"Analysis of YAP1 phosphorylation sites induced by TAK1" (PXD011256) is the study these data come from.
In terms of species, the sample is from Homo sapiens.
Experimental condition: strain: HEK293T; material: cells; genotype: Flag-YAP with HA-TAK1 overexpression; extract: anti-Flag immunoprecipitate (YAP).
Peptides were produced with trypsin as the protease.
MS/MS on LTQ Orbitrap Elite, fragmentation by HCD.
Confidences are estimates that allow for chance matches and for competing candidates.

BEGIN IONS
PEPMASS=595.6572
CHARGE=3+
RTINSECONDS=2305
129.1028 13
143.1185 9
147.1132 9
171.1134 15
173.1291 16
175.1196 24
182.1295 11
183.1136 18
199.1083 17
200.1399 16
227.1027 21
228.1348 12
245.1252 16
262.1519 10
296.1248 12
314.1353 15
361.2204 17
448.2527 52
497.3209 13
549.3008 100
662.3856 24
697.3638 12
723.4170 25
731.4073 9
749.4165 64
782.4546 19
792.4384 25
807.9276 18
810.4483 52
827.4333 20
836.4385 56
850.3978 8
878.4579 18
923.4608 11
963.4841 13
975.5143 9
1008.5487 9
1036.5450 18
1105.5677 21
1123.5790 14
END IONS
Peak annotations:
* 143.1185 = a2
* 171.1134 = b2
* 175.1196 = y1
* 199.1083 = internal PE-28
* 200.1399 = a3
* 227.1027 = internal PE
* 228.1348 = b3
* 245.1252 = y2-17
* 262.1519 = y2
* 296.1248 = internal PES-18
* 314.1353 = internal PES
* 361.2204 = y3
* 448.2527 = y4
* 497.3209 = b5
* 549.3008 = y5
* 662.3856 = y6
* 723.4170 = b7
* 731.4073 = y7-18
* 749.4165 = y7
* 782.4546 = a8
* 792.4384 = b8-18
* 807.9276 = y15^2
* 810.4483 = b8
* 827.4333 = y16-18^2
* 836.4385 = y16^2
* 878.4579 = y8
* 975.5143 = y9
* 1008.5487 = a10
* 1036.5450 = b10
* 1105.5677 = b11-18
* 1123.5790 = b11
Possible peptides: {"LGGLRPESPESLTSVSR": "very high"}
Molecular formula: C75H129N23O27
Theoretical neutral mass: 1783.9428 Da
Precursor error: +3.9 ppm
Intensity explained: 87%
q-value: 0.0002
Protein's organism: Homo sapiens
Measured neutral mass: 1783.950 Da
Order not shown by the fragments: L4-R5, P6-E7